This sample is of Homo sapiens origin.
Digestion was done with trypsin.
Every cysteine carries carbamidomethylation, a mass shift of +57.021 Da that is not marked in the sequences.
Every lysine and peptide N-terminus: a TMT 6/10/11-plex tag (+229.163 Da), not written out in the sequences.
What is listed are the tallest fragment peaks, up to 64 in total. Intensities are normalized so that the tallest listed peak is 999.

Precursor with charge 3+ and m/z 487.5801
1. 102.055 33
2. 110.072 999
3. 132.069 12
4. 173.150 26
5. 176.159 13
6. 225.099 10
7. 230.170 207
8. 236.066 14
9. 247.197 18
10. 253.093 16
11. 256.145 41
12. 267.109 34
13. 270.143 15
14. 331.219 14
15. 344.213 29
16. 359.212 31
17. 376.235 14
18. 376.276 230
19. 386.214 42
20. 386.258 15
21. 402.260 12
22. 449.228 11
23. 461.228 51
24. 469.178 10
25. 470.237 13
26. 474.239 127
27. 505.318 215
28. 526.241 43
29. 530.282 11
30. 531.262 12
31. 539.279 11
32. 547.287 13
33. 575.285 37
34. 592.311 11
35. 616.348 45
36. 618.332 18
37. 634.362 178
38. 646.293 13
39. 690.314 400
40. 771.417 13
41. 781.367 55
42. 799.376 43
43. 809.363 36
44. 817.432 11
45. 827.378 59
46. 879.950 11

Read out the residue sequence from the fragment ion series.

For precursor m/z 487.5801 and charge 3+: neutral mass 1459.718 Da.

From a start of water plus a proton (19.018), the y ions read from the C-terminal end:
y1 376.276: +357.258 = K(+229.16)
y2 505.318: +129.042 = E
y3 634.362: +129.044 = E
y4 771.417: +137.055 = H
The gap from the last y ion to the whole peptide (MH+) is 689.31, which corresponds to a gap, left open

From a start of one proton (1.007), the b ions read from the N-terminal end:
b1 359.212: +358.205 = E with the terminal +229.16
b2 474.239: +115.027 = D
b3 575.285: +101.046 = T
b4 690.314: +115.029 = D
b5 827.378: +137.064 = H
From the final b ion to the full peptide (MH+, water subtracted): 615.34 = a gap, left open

The matching sequence is EDTDHEEK, which has a calculated mass of 1459.720 Da.

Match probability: 99%
Labelled peaks: 376.28 -> y1 | 505.32 -> y2 | 634.36 -> y3 | 771.42 -> y4 | 386.21 -> y4(2+) | 359.21 -> b1 | 474.24 -> b2 | 575.29 -> b3 | 690.31 -> b4 | 827.38 -> b5 | 616.35 -> y3-H2O | 809.36 -> b5-H2O | 331.22 -> a1 | 547.29 -> a3 | 799.38 -> a5 | 225.10 -> int. DH-CO | 253.09 -> int. DH | 267.11 -> int. HE | 102.06 -> imm. E | 110.07 -> imm. H | 230.17 -> intact tag